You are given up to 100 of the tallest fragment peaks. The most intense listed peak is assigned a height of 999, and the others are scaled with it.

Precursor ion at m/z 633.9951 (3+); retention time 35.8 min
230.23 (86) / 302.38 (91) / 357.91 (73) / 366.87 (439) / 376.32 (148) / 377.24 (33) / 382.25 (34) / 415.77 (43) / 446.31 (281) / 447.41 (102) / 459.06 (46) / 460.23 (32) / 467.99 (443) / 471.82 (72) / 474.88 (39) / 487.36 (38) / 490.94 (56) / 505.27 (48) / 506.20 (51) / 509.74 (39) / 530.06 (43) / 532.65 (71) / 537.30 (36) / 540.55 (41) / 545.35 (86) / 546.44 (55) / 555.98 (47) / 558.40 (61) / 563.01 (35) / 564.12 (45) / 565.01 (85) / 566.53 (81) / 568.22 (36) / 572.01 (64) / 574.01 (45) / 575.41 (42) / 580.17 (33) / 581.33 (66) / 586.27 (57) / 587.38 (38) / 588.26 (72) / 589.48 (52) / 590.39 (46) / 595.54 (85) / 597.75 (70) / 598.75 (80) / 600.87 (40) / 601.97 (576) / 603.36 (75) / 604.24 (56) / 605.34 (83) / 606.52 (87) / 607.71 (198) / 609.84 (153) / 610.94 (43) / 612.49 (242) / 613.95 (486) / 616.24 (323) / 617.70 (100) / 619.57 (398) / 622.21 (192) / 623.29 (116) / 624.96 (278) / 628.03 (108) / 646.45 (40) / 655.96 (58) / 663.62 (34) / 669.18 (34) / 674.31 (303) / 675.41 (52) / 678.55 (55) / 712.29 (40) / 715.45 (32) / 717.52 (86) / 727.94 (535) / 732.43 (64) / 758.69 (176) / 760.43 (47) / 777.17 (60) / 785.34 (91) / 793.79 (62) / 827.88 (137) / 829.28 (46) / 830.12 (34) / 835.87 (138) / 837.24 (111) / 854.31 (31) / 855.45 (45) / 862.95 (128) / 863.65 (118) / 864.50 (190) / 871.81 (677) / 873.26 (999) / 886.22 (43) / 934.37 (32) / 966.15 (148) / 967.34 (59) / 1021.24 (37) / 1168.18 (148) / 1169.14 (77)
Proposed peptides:
- (tmt)-TDVEYESDEK(tmt)AR | secure, 99%
Molecular formula: C75[13C]8H132N18[15N]2O30
Monoisotopic mass: 1898.9627 Da
Precursor mass error: +0.4 ppm
Intensity explained: 30%
Source protein: Alkaline phosphatase, tissue-nonspecific isozyme (ALPL, P05186)
Location: 232-243
Neutral mass: 1898.963 Da
Order taken from the database: S7-D8
Ion assignments: 603.36 y3, 302.38 y3²⁺, 732.43 y4, 366.87 y4²⁺, 934.37 y6, 467.99 y6²⁺, 613.95 y8²⁺, 727.94 y10²⁺, 785.34 y11²⁺, 545.35 b3, 674.31 b4, 837.24 b5, 966.15 b6, 1168.18 b8, 827.88 b10²⁺, 863.65 b11²⁺, 628.03 prec-H2O³⁺, 675.41 b4 13C, 967.34 b6 13C, 1169.14 b8 13C

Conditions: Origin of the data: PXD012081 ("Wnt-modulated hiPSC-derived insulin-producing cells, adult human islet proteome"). The biological source of the sample is Homo sapiens. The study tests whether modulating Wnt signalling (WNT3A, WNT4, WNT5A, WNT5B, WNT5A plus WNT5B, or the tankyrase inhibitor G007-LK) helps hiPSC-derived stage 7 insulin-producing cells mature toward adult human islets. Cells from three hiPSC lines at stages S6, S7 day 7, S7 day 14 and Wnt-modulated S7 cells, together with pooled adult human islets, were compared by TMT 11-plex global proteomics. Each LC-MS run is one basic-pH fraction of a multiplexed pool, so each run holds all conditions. Sample details: run type: fraction series; material: hiPSC-derived pancreatic endocrine cells and adult pancreatic islets (mixed in TMT pool); extract: basic pH reversed-phase peptide fraction. Protein cleavage by trypsin. Acquisition details: instrument Orbitrap Fusion, fragmentation CID. MS2 resolution: low (0.5 m/z tolerance).